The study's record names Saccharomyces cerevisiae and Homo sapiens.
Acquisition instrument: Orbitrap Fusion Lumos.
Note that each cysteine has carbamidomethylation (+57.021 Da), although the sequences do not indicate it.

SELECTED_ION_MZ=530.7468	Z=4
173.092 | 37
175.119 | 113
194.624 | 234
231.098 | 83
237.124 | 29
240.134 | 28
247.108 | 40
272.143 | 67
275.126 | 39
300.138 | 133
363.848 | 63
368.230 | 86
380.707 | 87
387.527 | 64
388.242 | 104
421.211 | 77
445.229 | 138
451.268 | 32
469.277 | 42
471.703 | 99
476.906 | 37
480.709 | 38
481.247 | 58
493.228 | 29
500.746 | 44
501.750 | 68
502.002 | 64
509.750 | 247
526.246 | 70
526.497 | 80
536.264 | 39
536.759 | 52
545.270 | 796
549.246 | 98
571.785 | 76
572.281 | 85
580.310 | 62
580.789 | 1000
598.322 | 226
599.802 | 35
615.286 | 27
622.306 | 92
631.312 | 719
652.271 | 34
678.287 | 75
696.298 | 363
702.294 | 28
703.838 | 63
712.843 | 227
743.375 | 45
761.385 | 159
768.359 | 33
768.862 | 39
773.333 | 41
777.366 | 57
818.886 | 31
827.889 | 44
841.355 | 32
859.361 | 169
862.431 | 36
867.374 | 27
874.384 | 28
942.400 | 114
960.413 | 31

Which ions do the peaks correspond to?
y1 at 175.12, y3 at 388.24, y3++ at 194.62, y6++ at 380.71, y7++ at 445.23, y8++ at 509.75, y9++ at 545.27, y9+++ at 363.85, y10++ at 580.79, y10+++ at 387.53, y11++ at 631.31, y11+++ at 421.21, y12++ at 712.84, y13++ at 777.37, y14++ at 827.89, b6 at 696.30, b7 at 859.36, b8 at 960.41, b8++ at 480.71, y5-NH3 at 615.29, y6-NH3 at 743.38, y8-H2O++ at 500.75, y9-H2O++ at 536.26, y9-NH3++ at 536.76, y10-H2O++ at 571.79, y11-H2O++ at 622.31, y12-H2O++ at 703.84, y13-H2O++ at 768.36, y14-H2O++ at 818.89, b4-H3PO4 at 368.23, b5-H3PO4 at 469.28, b5-H2O at 549.25, b5-H2O++ at 275.13, b6-H3PO4 at 598.32, b6-H2O at 678.29, b7-H3PO4 at 761.39, b7-H2O at 841.36, b8-H3PO4 at 862.43, b8-H2O at 942.40, b8-H2O++ at 471.70, p-H2O++++ at 526.25, p-NH3++++ at 526.50, int TA at 173.09, int TE at 231.10, y10-H2O++ isotope at 572.28, y13-H2O++ isotope at 768.86

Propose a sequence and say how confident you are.
KGS(+79.97)ITEYTAAEEKEDGRR
Assignment confidence: high

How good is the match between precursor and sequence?
Error -0.1 ppm vs. calculated m/z 530.7468.

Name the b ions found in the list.
b6, b7 and b8.

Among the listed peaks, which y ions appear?
y1, y3, y6, y7, y8, y9, y10, y11, y12, y13 and y14.

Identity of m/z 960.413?
You are looking at b8 at m/z 960.413, which corresponds to the first 8 residues (KGSITEYT), charge 1+.